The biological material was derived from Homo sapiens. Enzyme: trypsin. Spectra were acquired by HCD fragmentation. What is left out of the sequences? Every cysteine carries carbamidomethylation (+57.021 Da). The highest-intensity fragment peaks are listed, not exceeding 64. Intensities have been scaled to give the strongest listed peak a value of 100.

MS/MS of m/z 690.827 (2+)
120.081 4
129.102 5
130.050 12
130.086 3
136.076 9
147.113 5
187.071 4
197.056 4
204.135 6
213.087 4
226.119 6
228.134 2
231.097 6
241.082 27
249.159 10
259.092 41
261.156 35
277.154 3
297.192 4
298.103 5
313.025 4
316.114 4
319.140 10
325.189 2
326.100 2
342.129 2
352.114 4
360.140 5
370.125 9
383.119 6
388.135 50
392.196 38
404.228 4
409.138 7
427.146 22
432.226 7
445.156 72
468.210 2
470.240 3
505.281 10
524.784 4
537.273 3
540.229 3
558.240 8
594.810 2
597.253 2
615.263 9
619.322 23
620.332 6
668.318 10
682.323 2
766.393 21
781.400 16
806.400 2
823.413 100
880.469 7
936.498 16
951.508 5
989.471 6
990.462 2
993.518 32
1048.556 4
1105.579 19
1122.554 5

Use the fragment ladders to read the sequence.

From precursor m/z 690.827 and charge 2+, the neutral mass comes to 1379.639 Da.

y series read C-terminus first; origin at water plus a proton (19.018):
y1 147.113: +128.095 = K
y2 204.135: +57.022 = G
y3 261.156: +57.021 = G
y4 392.196: +131.040 = M
y5 505.281: +113.085 = L/I
y6 619.322: +114.041 = N
y7 766.393: +147.071 = F
y8 823.413: +57.020 = G
y9 936.498: +113.085 = L/I
y10 993.518: +57.020 = G
y11 1122.554: +129.036 = E
From the final y ion to the whole peptide (MH+): 258.09 = a mass that would fit E + E

Starting from a proton (1.007), the b series reads from the N-terminus:
b2 259.092: +258.085 = a mass that would fit E + E
b3 388.135: +129.043 = E
b4 445.156: +57.021 = G
b5 558.240: +113.084 = L/I
b6 615.263: +57.023 = G

These singly charged ions give only part of the sequence: <258.085>EGLGFNLMGGK. Mass does not tell L from I, so L stands for either.

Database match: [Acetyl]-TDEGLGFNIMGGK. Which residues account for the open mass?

[Acetyl]-TD weighs 258.085, for the gap of 258.085.
Total: 1379.639 Da calculated, 1379.639 Da from the precursor.

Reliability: very strong
Fragment assignments:
823.41,y8
445.16,b4
388.14,b3
259.09,b2
392.20,y4
261.16,y3
993.52,y10
241.08,b2-H2O
619.32,y6
427.15,b4-H2O
766.39,y7
936.50,y9
319.14,int. GFN
505.28,y5
615.26,b6
370.13,b3-H2O
558.24,b5
432.23,int. LGFN
231.10,a2
204.14,y2
1122.55,y11
129.10,y1-H2O
360.14,a3
147.11,y1
120.08,Imm-F
187.07,int. EG
130.09,y1-NH3
540.23,b5-H2O
228.13,int. NI
597.25,b6-H2O